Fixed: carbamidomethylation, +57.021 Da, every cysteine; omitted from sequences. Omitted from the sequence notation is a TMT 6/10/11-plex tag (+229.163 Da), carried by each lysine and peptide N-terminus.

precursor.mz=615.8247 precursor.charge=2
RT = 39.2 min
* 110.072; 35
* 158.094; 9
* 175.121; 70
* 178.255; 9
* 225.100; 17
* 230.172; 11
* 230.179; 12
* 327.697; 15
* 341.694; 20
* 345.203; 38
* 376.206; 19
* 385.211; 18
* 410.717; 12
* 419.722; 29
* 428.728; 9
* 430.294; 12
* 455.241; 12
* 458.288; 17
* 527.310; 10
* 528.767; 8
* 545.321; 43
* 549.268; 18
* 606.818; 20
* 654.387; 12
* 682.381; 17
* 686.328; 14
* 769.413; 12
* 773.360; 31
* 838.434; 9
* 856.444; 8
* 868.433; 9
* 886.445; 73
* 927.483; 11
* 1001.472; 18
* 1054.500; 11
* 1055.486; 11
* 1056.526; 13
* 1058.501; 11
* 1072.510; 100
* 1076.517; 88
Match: DISHSSAER
Chance of being right: 99%
Modifications: only the fixed ones; Formula: C47[13C]4H84N15[15N]O19; Theoretical neutral mass: 1229.6203 Da; Intensity explained: 69%; Cleavages seen: 8 of 8; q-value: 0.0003; Protein's organism: Desulfitobacterium hafniense; Precursor neutral mass: 1229.635 Da; Order taken from the database: none
Ions assigned: 175.121: y1; 549.268: y5; 686.328: y6; 773.360: y7; 886.445: y8; 345.203: b1; 458.288: b2; 545.321: b3; 682.381: b4; 341.694: b4(2+); 769.413: b5; 385.211: b5(2+); 856.444: b6; 428.728: b6(2+); 927.483: b7; 1056.526: b8; 528.767: b8(2+); 158.094: y1-17; 868.433: y8-18; 527.310: b3-18; 376.206: b5-18(2+); 838.434: b6-18; 419.722: b6-18(2+); 455.241: b7-18(2+); 430.294: a2; 654.387: a4; 606.818: precursor-18(2+); 225.100: int. SH; 110.072: Imm-H; 230.172: tag ion

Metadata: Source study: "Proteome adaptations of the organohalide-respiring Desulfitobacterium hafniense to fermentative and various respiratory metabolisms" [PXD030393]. Biological source: Desulfitobacterium hafniense DCB-2. Recorded for this sample: strain: DCB-2; material: cells; extract: OFF-Gel peptide fraction; fraction: 05. Proteins were cut into peptides with trypsin. Spectra were recorded on Orbitrap Fusion Lumos using HCD fragmentation.